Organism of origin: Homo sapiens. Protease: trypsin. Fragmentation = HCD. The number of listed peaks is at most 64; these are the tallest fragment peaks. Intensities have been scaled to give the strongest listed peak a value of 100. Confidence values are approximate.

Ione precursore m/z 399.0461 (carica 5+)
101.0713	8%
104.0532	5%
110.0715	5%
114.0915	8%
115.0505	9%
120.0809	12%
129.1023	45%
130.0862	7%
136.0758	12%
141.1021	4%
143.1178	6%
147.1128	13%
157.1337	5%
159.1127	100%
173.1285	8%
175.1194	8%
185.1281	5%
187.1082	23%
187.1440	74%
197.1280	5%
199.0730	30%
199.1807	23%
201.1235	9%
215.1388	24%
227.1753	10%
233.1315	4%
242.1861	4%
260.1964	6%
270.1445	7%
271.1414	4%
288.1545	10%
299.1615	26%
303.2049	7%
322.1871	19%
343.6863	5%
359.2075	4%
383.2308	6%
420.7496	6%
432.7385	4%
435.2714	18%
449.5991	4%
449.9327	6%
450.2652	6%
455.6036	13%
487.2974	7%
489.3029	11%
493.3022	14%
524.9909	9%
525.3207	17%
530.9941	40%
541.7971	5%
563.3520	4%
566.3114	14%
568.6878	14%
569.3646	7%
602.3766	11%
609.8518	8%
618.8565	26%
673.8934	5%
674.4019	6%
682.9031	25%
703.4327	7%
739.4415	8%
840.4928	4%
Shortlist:
  SVTLLIKGPNKHTLTQIK	confident, 99%
Modified residues: none; Error: +0.1 ppm; Backbone bonds with an ion: 11 of 17; From protein: T-complex protein 1 subunit zeta (CCT6A, P40227); Position in protein: 371-388; Organism: Homo sapiens; Measured neutral mass: 1990.194 Da
Fragment annotation:
101.0713	8% imm Q
104.0532	5% ?
110.0715	5% imm H
114.0915	8% ?
115.0505	9% ?
120.0809	12% ?
129.1023	45% y1-H2O
130.0862	7% y1-NH3
136.0758	12% ?
141.1021	4% ?
143.1178	6% ?
147.1128	13% y1
157.1337	5% ?
159.1127	100% a2
173.1285	8% internal-VT-CO
175.1194	8% ?
185.1281	5% ?
187.1082	23% b2
187.1440	74% internal-TL-CO
197.1280	5% internal-TL-H2O
199.0730	30% ?
199.1807	23% internal-LL-CO
201.1235	9% internal-VT
215.1388	24% internal-TL
227.1753	10% internal-LL
233.1315	4% ?
242.1861	4% y2-H2O
260.1964	6% y2
270.1445	7% b3-H2O
271.1414	4% ?
288.1545	10% b3
299.1615	26% ?
303.2049	7% ?
322.1871	19% ?
343.6863	5% ?
359.2075	4% ?
383.2308	6% b4-H2O
420.7496	6% y7++
432.7385	4% ?
435.2714	18% ?
449.5991	4% ?
449.9327	6% ?
450.2652	6% ?
455.6036	13% y12+++
487.2974	7% ?
489.3029	11% y4
493.3022	14% y13+++
524.9909	9% ?
525.3207	17% ?
530.9941	40% y14+++
541.7971	5% ?
563.3520	4% ?
566.3114	14% ?
568.6878	14% y15+++
569.3646	7% ?
602.3766	11% ?
609.8518	8% y11-H2O++
618.8565	26% y11++
673.8934	5% y12-H2O++
674.4019	6% ?
682.9031	25% y12++
703.4327	7% y6
739.4415	8% y13++
840.4928	4% y7